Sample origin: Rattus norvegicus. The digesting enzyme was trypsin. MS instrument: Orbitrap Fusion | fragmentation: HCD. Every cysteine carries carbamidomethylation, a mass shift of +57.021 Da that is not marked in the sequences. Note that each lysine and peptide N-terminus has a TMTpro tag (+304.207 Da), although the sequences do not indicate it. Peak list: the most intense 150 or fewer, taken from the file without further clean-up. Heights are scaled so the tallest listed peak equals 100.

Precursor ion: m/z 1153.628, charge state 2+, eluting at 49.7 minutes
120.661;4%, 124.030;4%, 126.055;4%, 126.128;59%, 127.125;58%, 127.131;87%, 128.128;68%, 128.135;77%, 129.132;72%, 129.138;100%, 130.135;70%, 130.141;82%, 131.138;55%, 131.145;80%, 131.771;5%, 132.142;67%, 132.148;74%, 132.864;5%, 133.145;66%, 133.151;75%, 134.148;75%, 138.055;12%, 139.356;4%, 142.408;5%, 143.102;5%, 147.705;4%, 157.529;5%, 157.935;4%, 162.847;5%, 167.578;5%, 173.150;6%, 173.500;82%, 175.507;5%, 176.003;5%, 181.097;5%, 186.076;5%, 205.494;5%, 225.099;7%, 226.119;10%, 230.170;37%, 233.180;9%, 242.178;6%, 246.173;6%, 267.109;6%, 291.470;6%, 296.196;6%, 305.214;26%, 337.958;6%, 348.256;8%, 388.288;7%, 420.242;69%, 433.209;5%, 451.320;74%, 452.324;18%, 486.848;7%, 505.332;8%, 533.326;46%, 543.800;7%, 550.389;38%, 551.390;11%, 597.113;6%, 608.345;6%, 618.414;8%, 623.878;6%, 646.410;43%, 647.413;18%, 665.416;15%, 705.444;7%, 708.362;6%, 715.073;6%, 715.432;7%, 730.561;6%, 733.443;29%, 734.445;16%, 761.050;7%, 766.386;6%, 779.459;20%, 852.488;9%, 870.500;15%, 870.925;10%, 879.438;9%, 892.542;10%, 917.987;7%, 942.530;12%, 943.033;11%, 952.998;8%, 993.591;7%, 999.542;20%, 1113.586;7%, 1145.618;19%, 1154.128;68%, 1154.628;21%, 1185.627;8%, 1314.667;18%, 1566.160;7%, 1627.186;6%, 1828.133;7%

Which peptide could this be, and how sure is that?
DLLSHENAETLNDVK (confidence 99%)

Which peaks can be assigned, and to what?
126.128 reporter; 127.125 reporter; 127.131 reporter; 128.128 reporter; 128.135 reporter; 129.132 reporter; 129.138 reporter; 130.135 reporter; 130.141 reporter; 131.138 reporter; 131.145 reporter; 132.142 reporter; 132.148 reporter; 133.145 reporter; 133.151 reporter; 134.148 reporter; 225.099 internal SH; 267.109 internal HE; 305.214 tag ion; 420.242 b1; 451.320 y1; 452.324 y1 M+1; 505.332 a2; 533.326 b2; 550.389 y2; 551.390 y2 M+1; 618.414 a3; 646.410 b3; 647.413 b3 M+1; 665.416 y3; 705.444 a4; 715.432 b4-H2O; 733.443 b4; 734.445 b4 M+1; 779.459 y4; 852.488 b5-H2O; 870.500 b5; 892.542 y5; 993.591 y6; 999.542 b6; 1113.586 b7

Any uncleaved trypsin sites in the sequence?
Count: 0.